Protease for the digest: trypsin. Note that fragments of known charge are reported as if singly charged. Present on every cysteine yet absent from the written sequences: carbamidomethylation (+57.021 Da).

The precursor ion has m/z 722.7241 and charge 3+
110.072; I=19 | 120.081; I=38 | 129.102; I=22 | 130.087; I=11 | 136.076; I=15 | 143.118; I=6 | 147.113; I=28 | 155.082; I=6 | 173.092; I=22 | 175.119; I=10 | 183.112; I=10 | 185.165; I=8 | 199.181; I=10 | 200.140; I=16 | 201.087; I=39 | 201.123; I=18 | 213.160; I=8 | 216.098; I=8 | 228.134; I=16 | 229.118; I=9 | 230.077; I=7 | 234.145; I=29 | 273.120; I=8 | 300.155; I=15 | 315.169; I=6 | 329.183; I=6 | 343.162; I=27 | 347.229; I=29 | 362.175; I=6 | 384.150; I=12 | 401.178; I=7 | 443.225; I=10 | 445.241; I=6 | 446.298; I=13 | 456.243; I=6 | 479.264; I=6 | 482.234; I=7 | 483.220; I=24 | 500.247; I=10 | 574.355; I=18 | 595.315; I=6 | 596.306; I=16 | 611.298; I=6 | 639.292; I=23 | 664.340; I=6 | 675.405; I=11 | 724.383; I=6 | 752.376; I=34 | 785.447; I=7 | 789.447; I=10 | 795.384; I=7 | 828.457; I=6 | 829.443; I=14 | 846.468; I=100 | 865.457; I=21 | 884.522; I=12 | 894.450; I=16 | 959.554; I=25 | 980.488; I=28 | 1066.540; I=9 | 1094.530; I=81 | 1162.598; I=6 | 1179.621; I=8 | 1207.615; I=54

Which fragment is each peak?
147.113 y1 +K, 234.145 y2 +S, 347.229 y3 +I, 446.298 y4 +V, 574.355 y6 +GA, 675.405 y7 +T, 789.447 y8 +N, 846.468 y9 +G, 959.554 y10 +I, 201.087 b2 +AE, 300.155 b3 +V, 639.292 b6 +MAH, 752.376 b7 +L, 865.457 b8 +L, 980.488 b9 +D, 1094.530 b10 +N, 1207.615 b11 +L, 129.102 y1-H2O, 130.087 y1-NH3, 828.457 y9-H2O, 829.443 y9-NH3, 173.092 a2, 611.298 a6, 724.383 a7, 1066.540 a10, 1179.621 a11, 183.112 internal IS-H2O, 185.165 internal VI-CO, 200.140 internal NL-CO, 201.123 internal IS, 213.160 internal VI, 216.098 internal NT, 228.134 internal NL, 229.118 internal EV, 230.077 internal DN, 273.120 internal GNT, 329.183 internal TGAV, 343.162 internal LDN, 456.243 internal LLDN, 479.264 internal HLLD, 110.072 immonium H

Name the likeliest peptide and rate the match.
* AEVMAHLLDNLIGNTGAVISK - 99%